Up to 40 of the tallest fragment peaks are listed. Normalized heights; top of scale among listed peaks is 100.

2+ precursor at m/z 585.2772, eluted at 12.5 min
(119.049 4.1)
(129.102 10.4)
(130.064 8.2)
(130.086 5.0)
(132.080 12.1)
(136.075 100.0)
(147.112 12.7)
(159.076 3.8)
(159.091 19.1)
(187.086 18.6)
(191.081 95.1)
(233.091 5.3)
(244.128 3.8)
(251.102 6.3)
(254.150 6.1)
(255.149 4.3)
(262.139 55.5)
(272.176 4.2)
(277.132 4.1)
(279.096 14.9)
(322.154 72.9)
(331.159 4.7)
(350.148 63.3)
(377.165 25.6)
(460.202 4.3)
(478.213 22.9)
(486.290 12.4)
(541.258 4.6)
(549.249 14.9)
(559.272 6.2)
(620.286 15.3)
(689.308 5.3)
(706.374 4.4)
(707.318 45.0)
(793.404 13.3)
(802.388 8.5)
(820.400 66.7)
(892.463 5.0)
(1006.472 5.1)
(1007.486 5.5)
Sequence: YWLSAATDDK
Probability: 0.99
Other contenders: none close
Modified residues: none
Molecular formula: C53H76N12O18
Mass error: -0.2 ppm
Matched intensity: 71%
From protein: Small ribosomal subunit protein RACK1 (gpbB, P46800)
Protein positions: 252-261
Organism: Dictyostelium discoideum
Precursor neutral mass: 1168.540 Da
Order not shown by the fragments: none
Annotated peaks: 136.075 immonium Y | 322.154 a2 | 820.400 y8 | 350.148 b2 | 262.139 y2 | 707.318 y7 | 377.165 y3 | 478.213 y4 | 159.091 immonium W | 620.286 y6 | 549.249 y5 | 147.112 y1 | 129.102 y1-H2O | 802.388 y8-H2O | 689.308 y7-H2O | 1006.472 y9 | 130.086 y1-NH3 | 331.159 internal SAAT | 460.202 y4-H2O | 159.076 internal SA | 244.128 y2-H2O

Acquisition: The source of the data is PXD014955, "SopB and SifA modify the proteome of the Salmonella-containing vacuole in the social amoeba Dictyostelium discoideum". The study covers Dictyostelium discoideum and Salmonella enterica subsp. enterica serovar Typhimurium str. 14028S. Conditions of this sample: fraction: gel slice 7. Proteins were digested with trypsin. Fragmentation: HCD; instrument: Q Exactive.